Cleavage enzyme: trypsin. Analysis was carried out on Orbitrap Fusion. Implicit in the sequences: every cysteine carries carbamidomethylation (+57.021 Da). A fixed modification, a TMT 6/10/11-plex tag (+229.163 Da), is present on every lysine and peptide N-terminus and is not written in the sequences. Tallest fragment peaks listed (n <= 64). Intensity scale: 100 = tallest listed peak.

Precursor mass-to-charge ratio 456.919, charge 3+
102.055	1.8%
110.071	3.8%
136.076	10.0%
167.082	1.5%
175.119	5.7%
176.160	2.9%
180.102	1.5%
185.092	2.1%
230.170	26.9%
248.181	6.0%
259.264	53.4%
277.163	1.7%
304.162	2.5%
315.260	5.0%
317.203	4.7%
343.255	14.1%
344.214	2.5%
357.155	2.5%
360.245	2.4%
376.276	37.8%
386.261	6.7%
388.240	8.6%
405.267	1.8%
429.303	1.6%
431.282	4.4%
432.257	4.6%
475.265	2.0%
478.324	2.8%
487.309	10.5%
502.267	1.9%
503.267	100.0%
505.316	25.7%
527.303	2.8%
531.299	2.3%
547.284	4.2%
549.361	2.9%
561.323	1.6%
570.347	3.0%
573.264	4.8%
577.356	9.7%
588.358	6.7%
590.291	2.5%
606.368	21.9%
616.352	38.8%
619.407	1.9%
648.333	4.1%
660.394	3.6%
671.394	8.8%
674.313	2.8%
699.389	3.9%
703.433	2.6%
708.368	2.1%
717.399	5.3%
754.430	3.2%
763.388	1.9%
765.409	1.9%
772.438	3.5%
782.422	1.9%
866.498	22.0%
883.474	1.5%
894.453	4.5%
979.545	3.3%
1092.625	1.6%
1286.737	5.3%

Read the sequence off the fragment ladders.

The precursor appears at m/z 456.919 with charge 3+; its neutral mass is 1367.735 Da.

y series from the C-terminal end, starting value H2O + H+ (19.018):
y1 376.276: +357.258 = K(+229.16)
y2 505.316: +129.040 = E
y3 606.368: +101.052 = T
What is left from the last y ion to MH+: 762.37 = an open gap

Here is the b series, read from the N-terminus and starting from a proton (1.007):
b1 317.203: +316.196 = S with the terminal +229.16
b2 388.240: +71.037 = A
b3 503.267: +115.027 = D
b4 616.352: +113.085 = L/I
b5 763.388: +147.036 = M(+15.99)
Subtract the last b ion from the whole peptide (MH+, less water): 587.34 = an open gap

Spectrum assigned to SADLM[+15.9949]TEK (calc. 1367.737 Da). These steps cannot tell L from I.

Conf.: firm, 99%
Interpreted peaks: 503.267 is b3; 616.352 is b4; 376.276 is y1; 230.170 is whole tag; 505.316 is y2; 606.368 is y3; 487.309 is y2-H2O; 388.240 is b2; 588.358 is y3-H2O; 317.203 is b1; 699.389 is b5-CH4SO; 360.245 is a2; 763.388 is b5; 102.055 is imm. E